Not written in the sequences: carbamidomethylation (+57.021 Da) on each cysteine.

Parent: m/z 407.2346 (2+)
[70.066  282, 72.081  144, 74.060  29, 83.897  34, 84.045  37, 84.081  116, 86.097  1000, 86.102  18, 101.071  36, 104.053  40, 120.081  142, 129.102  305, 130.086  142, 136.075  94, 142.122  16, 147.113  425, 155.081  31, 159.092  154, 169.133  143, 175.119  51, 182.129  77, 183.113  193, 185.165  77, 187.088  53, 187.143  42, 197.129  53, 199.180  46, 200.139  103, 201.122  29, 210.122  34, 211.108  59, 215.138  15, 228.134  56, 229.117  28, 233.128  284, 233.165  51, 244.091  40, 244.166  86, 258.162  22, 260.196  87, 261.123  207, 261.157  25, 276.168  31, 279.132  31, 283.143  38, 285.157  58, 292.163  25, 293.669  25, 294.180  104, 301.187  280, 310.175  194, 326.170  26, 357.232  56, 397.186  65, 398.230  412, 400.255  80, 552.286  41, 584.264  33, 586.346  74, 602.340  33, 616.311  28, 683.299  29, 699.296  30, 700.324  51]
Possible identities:
#1 QVWVGPK: 0.98
Elemental formula: C39H60N10O9; Protein match: Bifunctional glutamate/proline--tRNA ligase (PSYICH_LOCUS12295, A0A9P0GDY6); Species: Psylliodes chrysocephalus; Stretches of unproven order: Q1-V2
Annotated peaks: imm(P) at 70.066, imm(V) at 72.081, imm(Q-NH3) at 84.045, imm(K-NH3) at 84.081, a1 at 101.071, y1-H2O at 129.102, y1-NH3 at 130.086, y1 at 147.113, imm(W) at 159.092, a2 at 200.139, b2-H2O at 210.122, b2-NH3 at 211.108, b2 at 228.134, y2 at 244.166, y5-NH3 2+ at 285.157, y5 2+ at 293.669, y3 at 301.187, b3-NH3 at 397.186, prec-H2O 2+ at 398.230, y4 at 400.255, b5-H2O at 552.286

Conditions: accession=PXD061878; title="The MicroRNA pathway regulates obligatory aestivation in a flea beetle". The sample was obtained from Psylliodes chrysocephalus. Proteins were proteolysed with trypsin. MS/MS on Q Exactive, fragmentation by HCD.